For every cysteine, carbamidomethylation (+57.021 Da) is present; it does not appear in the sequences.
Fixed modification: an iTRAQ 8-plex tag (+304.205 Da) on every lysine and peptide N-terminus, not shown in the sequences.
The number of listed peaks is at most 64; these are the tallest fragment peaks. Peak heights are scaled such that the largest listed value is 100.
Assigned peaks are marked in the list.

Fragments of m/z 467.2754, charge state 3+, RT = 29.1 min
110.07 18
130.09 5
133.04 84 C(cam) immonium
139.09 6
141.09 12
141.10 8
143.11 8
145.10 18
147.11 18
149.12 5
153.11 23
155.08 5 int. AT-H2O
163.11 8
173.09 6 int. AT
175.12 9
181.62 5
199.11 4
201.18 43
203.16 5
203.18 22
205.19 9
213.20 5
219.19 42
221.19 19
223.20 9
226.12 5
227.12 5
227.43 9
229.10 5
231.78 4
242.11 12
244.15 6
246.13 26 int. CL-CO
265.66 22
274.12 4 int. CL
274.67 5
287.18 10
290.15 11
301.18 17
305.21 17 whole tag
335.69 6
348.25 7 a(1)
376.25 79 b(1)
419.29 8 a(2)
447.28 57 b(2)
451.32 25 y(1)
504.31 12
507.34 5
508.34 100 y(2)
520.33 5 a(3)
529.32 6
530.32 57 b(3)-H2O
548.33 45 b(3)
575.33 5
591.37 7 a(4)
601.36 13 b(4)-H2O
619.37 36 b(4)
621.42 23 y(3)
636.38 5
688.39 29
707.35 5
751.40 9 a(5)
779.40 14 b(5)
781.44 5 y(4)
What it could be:
1. AATACLGK: very strong
Monoisotopic mass: 1398.8114 Da
Cleavages seen: 7 of 7
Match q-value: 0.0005
Residues whose order the peaks leave open: none

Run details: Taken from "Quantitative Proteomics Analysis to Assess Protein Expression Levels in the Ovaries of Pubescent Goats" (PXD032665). The material is from Capra hircus. Recorded for this sample: strain: Anhui white goat; material: ovary; itraq mix: prepubertal and pubertal ovaries. Cleavage enzyme: trypsin. Data acquired on Q Exactive HF.